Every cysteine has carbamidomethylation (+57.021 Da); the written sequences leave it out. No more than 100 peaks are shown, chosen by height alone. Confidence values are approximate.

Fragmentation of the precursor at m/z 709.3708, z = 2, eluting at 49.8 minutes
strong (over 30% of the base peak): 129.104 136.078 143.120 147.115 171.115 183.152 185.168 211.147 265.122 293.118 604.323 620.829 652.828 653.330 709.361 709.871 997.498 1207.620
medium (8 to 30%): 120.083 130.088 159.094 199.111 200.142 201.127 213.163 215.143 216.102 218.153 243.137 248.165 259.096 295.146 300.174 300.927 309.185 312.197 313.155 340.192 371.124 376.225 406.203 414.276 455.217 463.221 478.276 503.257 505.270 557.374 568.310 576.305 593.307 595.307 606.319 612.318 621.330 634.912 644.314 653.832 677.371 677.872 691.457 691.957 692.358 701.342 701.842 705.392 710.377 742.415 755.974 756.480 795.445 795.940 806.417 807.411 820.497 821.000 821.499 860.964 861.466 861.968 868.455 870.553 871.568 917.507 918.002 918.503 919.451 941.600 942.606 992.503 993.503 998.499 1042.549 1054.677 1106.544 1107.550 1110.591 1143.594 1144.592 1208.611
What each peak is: 147.115 is y1 +K, 218.153 is y2 +A, 478.276 is y4 +M[+15.9949]L, 593.307 is y5 +D, 806.417 is y7 +NV, 992.503 is y8 +W, 1106.544 is y9 +N, 652.828 is y11^2 +PT, 211.147 is b2 +IP, 312.197 is b3 +T, 612.318 is b5 +NW, 129.104 is y1-H2O, 130.088 is y1-NH3, 200.142 is y2-H2O, 201.127 is y2-NH3, 414.276 is y4-CH4SO, 742.415 is y7-CH4SO, 1042.549 is y9-CH4SO, 1143.594 is y10-CH4SO, 620.829 is y11-CH4SO^2, 644.314 is y11-NH3^2, 1207.620 is b11-CH4SO, 183.152 is a2, 677.371 is prec-CH4SO^2, 295.146 is internal-PTN-H2O, 313.155 is internal-PTN, 159.094 is immonium W, 621.330 is y11-CH4SO^2 13C, 653.330 is y11^2 13C, 653.832 is y11^2 13C2, 677.872 is prec-CH4SO^2 13C, 993.503 is y8 13C, 1107.550 is y9 13C, 1144.592 is y10-CH4SO 13C
Peptide call: IPTNWNVDM[+15.9949]LAK
Reliability: very strong, 99%
Mods: oxidation on M9
Elemental formula: C63H100N16O19S
Mass error: +14.0 ppm
Intensity explained: 38%
Bonds covered: 9 of 11
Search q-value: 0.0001
Residues whose order the peaks leave open: N6-V7, M9-L10

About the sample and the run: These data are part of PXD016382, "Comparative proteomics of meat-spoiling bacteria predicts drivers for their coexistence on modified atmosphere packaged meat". Sample details: material: bacterial cells; medium: meat simulation medium; time: exponential growth phase. The proteins had been digested by trypsin. Acquisition details: instrument Q Exactive HF-X, fragmentation HCD.